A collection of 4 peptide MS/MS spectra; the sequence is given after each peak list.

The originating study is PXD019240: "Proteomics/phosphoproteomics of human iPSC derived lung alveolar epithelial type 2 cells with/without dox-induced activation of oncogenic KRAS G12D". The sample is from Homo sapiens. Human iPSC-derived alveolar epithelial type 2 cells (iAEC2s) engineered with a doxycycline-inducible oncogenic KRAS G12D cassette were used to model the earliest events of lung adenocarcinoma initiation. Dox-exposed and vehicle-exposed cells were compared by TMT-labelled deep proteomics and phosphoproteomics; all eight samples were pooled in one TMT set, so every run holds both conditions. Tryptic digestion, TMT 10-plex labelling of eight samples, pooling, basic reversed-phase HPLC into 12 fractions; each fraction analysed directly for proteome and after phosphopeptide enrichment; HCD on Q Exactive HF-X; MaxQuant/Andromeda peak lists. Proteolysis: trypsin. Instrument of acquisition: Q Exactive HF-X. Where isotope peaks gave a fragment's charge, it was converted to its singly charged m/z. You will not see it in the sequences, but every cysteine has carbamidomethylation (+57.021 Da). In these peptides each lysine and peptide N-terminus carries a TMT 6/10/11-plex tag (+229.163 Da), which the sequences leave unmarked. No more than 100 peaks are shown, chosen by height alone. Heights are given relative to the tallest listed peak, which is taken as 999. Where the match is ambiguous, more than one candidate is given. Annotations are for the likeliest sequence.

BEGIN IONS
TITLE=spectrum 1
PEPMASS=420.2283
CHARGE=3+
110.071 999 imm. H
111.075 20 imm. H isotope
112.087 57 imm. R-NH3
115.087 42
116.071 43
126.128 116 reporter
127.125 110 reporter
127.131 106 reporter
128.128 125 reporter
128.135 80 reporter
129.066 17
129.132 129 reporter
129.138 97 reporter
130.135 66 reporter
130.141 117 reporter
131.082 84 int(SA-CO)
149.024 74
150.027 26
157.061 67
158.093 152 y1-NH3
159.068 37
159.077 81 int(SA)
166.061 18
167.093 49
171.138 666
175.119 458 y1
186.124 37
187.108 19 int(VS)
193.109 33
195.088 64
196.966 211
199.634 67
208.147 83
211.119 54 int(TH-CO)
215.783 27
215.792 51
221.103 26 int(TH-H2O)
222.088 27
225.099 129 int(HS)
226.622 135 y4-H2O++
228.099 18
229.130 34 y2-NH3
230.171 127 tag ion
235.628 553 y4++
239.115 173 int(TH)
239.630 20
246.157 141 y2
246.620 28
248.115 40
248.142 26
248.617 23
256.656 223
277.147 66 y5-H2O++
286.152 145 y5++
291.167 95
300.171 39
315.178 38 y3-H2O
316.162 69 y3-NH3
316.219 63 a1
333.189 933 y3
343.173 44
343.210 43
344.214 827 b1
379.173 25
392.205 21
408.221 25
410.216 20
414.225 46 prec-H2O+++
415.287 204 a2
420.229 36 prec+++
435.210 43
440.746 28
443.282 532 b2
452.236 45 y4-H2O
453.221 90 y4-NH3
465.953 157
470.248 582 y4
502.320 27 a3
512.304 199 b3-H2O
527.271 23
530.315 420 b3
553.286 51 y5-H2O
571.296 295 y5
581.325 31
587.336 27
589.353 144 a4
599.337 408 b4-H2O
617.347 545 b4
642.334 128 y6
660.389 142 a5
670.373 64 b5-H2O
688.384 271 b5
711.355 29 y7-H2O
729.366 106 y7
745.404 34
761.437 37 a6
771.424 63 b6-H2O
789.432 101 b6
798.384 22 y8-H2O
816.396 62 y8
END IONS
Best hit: NVSSATHSAR, 0.99
Mods: only the fixed ones
Monoisotopic mass: 1257.6629 Da
Explained intensity: 80%

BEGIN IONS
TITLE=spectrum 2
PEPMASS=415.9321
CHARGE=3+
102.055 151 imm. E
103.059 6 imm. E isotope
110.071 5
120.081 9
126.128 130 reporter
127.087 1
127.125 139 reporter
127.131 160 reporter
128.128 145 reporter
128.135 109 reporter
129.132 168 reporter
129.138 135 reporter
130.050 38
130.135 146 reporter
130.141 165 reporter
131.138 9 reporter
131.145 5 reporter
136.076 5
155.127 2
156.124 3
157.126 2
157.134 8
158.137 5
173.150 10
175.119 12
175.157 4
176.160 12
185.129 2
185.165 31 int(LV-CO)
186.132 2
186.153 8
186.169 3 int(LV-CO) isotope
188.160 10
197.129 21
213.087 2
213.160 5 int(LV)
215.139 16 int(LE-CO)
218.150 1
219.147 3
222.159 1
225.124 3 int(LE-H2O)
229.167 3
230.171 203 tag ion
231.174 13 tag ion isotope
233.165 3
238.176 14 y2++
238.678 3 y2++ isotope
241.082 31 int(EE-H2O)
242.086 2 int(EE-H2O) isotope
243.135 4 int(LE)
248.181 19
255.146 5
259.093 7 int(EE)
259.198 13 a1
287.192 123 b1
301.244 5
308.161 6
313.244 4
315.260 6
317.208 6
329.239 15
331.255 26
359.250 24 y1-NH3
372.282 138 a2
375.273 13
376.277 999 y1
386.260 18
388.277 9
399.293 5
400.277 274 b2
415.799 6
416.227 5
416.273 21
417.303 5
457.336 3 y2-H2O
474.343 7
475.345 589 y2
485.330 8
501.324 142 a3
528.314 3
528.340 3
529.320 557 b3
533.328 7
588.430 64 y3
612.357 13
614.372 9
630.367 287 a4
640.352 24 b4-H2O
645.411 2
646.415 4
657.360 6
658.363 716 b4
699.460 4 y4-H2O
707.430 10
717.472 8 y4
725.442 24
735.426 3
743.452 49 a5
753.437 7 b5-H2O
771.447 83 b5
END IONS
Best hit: GLEELVK, 0.99
Mods: only the fixed ones
Monoisotopic mass: 1244.7746 Da
Explained intensity: 93%

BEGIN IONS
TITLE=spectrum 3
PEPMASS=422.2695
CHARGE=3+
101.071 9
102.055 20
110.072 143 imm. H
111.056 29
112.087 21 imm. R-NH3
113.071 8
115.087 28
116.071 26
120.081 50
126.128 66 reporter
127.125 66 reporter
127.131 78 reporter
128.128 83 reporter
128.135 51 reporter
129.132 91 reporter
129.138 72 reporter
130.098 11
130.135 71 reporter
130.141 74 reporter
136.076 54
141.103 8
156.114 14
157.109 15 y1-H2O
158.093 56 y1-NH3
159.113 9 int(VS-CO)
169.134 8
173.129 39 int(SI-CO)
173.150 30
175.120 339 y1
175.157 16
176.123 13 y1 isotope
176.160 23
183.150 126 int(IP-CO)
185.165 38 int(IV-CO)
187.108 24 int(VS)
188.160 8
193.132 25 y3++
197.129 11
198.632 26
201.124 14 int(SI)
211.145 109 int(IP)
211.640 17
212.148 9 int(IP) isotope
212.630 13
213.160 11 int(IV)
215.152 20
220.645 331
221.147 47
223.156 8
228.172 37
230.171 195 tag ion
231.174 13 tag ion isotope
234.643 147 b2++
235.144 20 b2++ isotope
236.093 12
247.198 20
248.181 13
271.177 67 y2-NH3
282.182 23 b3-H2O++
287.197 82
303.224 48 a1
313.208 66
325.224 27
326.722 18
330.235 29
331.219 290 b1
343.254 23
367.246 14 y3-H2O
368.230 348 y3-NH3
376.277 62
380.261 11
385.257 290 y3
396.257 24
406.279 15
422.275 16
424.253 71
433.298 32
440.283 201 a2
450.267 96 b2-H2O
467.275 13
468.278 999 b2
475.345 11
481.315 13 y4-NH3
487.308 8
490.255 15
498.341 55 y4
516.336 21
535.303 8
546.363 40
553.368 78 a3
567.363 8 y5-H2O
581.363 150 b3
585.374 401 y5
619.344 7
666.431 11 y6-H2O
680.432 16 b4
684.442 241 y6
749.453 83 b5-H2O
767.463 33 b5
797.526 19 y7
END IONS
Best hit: THIVSIPLR, 0.99
Mods: only the fixed ones
Monoisotopic mass: 1263.7866 Da
Explained intensity: 79%

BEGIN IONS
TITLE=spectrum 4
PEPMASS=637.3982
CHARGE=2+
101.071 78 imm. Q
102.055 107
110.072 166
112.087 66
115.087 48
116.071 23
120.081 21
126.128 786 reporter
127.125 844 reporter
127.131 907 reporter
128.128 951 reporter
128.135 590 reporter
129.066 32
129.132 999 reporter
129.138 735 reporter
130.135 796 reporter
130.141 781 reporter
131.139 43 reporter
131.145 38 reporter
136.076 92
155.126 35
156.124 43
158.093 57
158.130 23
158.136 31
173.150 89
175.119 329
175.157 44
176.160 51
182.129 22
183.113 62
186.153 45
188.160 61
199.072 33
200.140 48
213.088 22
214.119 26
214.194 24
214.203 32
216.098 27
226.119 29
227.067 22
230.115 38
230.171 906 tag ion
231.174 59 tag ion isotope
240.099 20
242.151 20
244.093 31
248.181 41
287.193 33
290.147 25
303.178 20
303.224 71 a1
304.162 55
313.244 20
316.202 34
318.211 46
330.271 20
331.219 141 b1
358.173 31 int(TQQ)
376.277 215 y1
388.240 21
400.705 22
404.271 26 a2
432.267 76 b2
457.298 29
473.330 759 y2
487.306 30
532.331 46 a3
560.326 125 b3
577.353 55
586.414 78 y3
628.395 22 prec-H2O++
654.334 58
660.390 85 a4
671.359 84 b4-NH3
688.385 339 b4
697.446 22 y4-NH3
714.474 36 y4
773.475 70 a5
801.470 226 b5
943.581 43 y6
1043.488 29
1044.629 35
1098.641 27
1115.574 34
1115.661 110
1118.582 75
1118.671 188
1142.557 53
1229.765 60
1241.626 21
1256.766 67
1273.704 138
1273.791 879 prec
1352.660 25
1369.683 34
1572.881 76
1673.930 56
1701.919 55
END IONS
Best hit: TTQQLPK, 0.99
Mods: only the fixed ones
Monoisotopic mass: 1272.7807 Da
Explained intensity: 78%